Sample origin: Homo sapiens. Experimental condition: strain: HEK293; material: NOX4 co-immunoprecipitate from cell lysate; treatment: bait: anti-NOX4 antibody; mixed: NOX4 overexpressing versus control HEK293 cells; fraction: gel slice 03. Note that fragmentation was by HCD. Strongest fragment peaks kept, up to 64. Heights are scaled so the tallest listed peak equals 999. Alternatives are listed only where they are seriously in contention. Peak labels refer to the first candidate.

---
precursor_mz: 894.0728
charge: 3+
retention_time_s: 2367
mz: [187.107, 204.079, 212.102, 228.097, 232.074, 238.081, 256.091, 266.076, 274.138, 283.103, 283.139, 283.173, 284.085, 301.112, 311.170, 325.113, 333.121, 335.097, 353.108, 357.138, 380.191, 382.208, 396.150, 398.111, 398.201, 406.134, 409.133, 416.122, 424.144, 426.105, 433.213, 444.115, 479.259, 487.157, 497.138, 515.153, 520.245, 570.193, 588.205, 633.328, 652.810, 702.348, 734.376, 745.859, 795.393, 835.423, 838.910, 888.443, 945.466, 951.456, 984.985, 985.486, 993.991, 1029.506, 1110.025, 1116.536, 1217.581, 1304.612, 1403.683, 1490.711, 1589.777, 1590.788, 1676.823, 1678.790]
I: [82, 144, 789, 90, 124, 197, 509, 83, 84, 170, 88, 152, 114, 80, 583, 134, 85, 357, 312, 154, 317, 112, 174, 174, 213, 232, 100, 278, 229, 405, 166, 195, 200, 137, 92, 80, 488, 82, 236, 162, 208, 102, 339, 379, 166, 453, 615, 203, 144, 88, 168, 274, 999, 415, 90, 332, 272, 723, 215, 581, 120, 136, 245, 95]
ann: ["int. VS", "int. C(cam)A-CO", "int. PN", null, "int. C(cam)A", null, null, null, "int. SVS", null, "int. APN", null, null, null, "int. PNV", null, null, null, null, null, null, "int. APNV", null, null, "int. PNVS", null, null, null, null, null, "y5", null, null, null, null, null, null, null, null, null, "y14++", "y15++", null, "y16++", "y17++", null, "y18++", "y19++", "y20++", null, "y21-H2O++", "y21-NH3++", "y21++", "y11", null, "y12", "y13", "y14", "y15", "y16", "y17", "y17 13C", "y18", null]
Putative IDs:
#1 (ac)-M(ox)SGEC(cam)APNVSVSVSTSHTTISGGGSRG [probable, 90%]
PTMs: acetylation on the N-terminus, oxidation on M1 and carbamidomethylation on C5 | Formula: C105H174N34O44S2 | Monoisotopic mass: 2679.1865 Da | Precursor error: +3.8 ppm | Explained intensity: 55% | Cleavages seen: 12 of 26 | Organism: Homo sapiens | Precursor neutral mass: 2679.197 Da | Order not shown by the fragments: M1-A6, H17-G22, G23-G27